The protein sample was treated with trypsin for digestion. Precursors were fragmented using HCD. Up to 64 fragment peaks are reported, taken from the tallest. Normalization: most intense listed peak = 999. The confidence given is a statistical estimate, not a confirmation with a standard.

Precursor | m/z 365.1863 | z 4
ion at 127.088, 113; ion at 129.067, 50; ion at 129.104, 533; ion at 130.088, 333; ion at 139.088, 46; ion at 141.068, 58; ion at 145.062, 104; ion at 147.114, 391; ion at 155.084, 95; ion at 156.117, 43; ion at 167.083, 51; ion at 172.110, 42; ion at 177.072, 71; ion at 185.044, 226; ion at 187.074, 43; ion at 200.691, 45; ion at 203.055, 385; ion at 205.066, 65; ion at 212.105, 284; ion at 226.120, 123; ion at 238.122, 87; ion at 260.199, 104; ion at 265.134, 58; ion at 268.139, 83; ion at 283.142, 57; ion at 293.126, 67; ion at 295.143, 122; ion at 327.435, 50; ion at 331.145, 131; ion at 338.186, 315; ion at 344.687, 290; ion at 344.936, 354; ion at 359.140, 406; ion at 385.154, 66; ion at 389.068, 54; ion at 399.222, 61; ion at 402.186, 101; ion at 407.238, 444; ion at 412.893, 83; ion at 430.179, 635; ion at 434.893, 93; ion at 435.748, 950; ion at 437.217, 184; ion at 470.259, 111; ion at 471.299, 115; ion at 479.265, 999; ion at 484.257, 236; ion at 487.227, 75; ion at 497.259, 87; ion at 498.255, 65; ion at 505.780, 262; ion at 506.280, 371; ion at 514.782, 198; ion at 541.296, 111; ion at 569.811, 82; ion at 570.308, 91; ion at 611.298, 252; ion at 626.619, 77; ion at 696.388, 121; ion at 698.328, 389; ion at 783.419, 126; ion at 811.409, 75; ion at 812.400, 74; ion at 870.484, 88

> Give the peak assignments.
147.114 [y1] | 260.199 [y2] | 471.299 [y4] | 407.238 [y7++] | 870.484 [y8] | 435.748 [y8++] | 479.265 [y9++] | 514.782 [y10++] | 205.066 [b2] | 359.140 [b4] | 430.179 [b5] | 129.104 [y1-H2O] | 130.088 [y1-NH3] | 470.259 [y9-H2O++] | 505.780 [y10-H2O++] | 541.296 [y11-H2O++] | 569.811 [y12-H2O++] | 570.308 [y12-NH3++] | 141.068 [b2-CH4SO] | 238.122 [b3-CH4SO] | 295.143 [b4-CH4SO] | 437.217 [b6-CH4SO] | 177.072 [a2] | 331.145 [a4] | 402.186 [a5] | 127.088 [internal GP-CO] | 129.067 [internal GA] | 145.062 [internal SG] | 155.084 [internal GP] | 187.074 [internal GE] | 212.105 [internal PN] | 226.120 [internal PGA] | 283.142 [internal GPGA]

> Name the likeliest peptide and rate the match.
M[+15.9949]GPGAASGGERPNLK, probability 0.99

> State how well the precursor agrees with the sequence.
We calculate m/z 365.1846, so the error is +4.7 ppm.

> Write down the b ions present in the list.
b2, b4 and b5.